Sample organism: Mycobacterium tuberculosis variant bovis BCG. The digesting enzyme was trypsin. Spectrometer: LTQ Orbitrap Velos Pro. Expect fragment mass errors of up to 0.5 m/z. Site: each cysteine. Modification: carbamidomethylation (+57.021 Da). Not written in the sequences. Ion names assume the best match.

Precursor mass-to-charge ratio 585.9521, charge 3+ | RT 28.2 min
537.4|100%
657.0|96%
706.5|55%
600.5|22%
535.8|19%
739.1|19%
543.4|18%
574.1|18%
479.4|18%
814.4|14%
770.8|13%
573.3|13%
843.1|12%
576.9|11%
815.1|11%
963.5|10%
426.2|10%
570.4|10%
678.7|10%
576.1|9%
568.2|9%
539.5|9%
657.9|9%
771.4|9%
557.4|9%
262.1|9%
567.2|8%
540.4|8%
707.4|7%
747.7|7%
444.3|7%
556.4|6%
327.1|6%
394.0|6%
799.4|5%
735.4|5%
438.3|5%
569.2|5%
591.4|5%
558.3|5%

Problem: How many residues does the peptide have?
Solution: 17 residues long.

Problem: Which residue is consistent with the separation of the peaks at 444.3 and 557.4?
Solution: That is a gap of 113.1, so it matches leucine or isoleucine (L/I) (residue mass 113.1).

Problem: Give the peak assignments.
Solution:
262.1 → y2
327.1 → b4-H2O
426.2 → b5-H2O
438.3 → y12 3+
444.3 → b5
479.4 → y9 2+
535.8 → y10 2+
537.4 → y15-H2O 3+ or b16 3+
543.4 → y15 3+
557.4 → b6
573.3 → b12-H2O 2+
576.1 → y5-NH3
591.4 → y11-H2O 2+
600.5 → y11 2+
657.0 → y12 2+
706.5 → y13 2+
739.1 → b15-H2O 2+
770.8 → y14 2+
799.4 → b8
814.4 → y15 2+
843.1 → y16 2+

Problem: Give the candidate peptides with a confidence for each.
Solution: AGSEVLELGIHGESDDK
Reliability: 99%

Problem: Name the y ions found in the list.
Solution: y2, y9, y10, y11, y12, y13, y14, y15 and y16.

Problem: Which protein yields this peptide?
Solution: Putative isocitrate lyase subunit B (aceAb, O07717), residues 269 to 285.

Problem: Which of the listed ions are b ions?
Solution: b5, b6 and b8.

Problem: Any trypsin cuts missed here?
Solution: Missed cleavages: none.